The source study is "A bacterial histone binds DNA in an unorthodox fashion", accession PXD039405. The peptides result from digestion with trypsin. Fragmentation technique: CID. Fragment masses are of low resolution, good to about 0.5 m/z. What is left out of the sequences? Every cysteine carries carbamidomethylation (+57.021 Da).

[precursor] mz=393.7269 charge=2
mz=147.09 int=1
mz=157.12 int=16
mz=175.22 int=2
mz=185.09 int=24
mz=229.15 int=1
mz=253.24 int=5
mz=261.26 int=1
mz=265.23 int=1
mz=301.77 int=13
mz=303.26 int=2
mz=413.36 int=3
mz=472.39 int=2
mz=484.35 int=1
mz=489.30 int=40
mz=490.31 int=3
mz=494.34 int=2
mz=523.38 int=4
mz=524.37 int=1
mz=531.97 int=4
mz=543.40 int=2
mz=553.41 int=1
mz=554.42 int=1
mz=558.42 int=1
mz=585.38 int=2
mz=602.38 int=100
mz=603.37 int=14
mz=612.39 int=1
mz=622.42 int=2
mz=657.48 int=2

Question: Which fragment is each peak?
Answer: 175.22 y1; 303.26 y2; 489.30 y4; 602.38 y5; 301.77 y5(2+); 185.09 b2; 413.36 b4; 484.35 b5; 612.39 b6; 472.39 y4-17; 157.12 y1-18 or a2; 490.31 y4 13C; 603.37 y5 13C

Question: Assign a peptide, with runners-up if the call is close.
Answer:
* ALLDAQR | 95%

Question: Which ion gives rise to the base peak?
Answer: Ion: y5. m/z: 602.38. Corresponds to the last 5 residues (LDAQR), charge 1+.

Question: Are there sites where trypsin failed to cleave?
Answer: Zero missed sites.